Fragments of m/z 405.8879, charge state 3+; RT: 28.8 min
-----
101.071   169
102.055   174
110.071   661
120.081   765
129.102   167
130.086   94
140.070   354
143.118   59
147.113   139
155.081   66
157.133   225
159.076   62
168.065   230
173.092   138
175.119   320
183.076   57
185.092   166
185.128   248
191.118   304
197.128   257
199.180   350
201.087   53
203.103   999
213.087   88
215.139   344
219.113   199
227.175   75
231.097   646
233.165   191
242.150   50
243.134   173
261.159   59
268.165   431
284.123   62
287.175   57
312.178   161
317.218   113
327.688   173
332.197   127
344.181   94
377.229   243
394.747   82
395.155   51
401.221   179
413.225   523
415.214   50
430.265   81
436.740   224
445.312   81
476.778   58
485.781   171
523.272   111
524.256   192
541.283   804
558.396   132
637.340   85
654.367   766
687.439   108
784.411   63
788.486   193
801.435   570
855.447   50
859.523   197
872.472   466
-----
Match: TEIAFLQTHR, 99%
Modifications: none
Calculated monoisotopic mass: 1214.6408 Da
Mass error: +0.9 ppm
Share of listed intensity explained: 70%
Cleavages seen: 8 of 9
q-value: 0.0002
Observed mass: 1214.642 Da
Order not fixed by the main ion series: T1-E2
Fragment ions: [(101.071, "immonium Q"), (102.055, "immonium E"), (110.071, "immonium H"), (120.081, "immonium F"), (157.133, "int. IA-CO"), (175.119, "y1"), (185.128, "int. IA"), (191.118, "int. AF-CO"), (203.103, "a2"), (213.087, "b2-H2O"), (215.139, "int. EI-CO"), (219.113, "int. AF"), (231.097, "b2"), (233.165, "int. FL-CO"), (242.150, "int. LQ"), (243.134, "int. EI"), (261.159, "int. FL"), (312.178, "y2"), (327.688, "y5++"), (332.197, "int. IAF"), (344.181, "b3"), (401.221, "y6++"), (413.225, "y3"), (415.214, "b4"), (436.740, "y7++"), (523.272, "y4-H2O"), (524.256, "y4-NH3"), (541.283, "y4"), (637.340, "y5-NH3"), (654.367, "y5"), (784.411, "y6-NH3"), (801.435, "y6"), (855.447, "y7-NH3"), (872.472, "y7")]
Likely also present: LLEATELKGIK [z=3] - y1 147.113, b2 227.175, y3 317.218, y4 445.312, y5 558.396, y6 687.439, y7 788.486, y8 859.523

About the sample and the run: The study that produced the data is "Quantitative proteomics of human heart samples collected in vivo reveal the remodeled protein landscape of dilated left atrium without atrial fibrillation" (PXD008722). Sampled organism(s): Homo sapiens. Conditions of this sample: material: right atrium biopsy; clinical group: mitral valve regurgitation; fraction: 7. Digested with trypsin. Precursors were fragmented using HCD; instrument: Q Exactive.